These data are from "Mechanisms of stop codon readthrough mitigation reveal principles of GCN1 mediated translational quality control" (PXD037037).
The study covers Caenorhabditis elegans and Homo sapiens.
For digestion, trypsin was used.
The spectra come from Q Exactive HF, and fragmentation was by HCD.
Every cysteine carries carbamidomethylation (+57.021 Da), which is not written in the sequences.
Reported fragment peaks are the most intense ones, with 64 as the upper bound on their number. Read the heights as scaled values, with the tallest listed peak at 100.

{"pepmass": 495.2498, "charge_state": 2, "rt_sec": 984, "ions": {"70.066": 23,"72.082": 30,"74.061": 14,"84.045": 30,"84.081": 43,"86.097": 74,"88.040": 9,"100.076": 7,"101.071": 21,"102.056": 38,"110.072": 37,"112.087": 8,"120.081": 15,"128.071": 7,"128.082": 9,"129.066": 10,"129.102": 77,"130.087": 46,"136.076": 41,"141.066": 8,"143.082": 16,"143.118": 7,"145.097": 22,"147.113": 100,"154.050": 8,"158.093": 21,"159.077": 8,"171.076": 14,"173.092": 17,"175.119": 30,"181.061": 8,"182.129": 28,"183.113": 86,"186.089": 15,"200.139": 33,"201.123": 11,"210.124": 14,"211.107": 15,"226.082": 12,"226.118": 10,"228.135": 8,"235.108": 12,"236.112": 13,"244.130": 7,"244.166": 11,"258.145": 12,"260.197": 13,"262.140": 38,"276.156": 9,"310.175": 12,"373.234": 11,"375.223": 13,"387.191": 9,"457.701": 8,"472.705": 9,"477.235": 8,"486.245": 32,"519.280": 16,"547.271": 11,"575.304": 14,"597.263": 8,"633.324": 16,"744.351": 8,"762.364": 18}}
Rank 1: QVENGSLDK
Probability: 99%
PTMs: none; Formula: C40H68N12O17; Monoisotopic mass: 988.4825 Da; Precursor neutral mass: 988.485 Da; Order not fixed by the main ion series: Q1-V2, G5-S6
Marked peaks: 147.113 (y1) | 262.140 (y2) | 375.223 (y3) | 519.280 (y5) | 633.324 (y6) | 762.364 (y7) | 228.135 (b2) | 129.102 (y1-H2O) | 130.087 (y1-NH3) | 244.130 (y2-H2O) | 744.351 (y7-H2O) | 210.124 (b2-H2O) | 211.107 (b2-NH3) | 597.263 (b6-H2O) | 101.071 (a1) | 200.139 (a2) | 486.245 (precursor-H2O(2+)) | 258.145 (internal-GSL) | 72.082 (imm V) | 84.045 (imm E-H2O) | 84.081 (imm K-NH3) | 86.097 (imm L/I) | 88.040 (imm D) | 102.056 (imm E)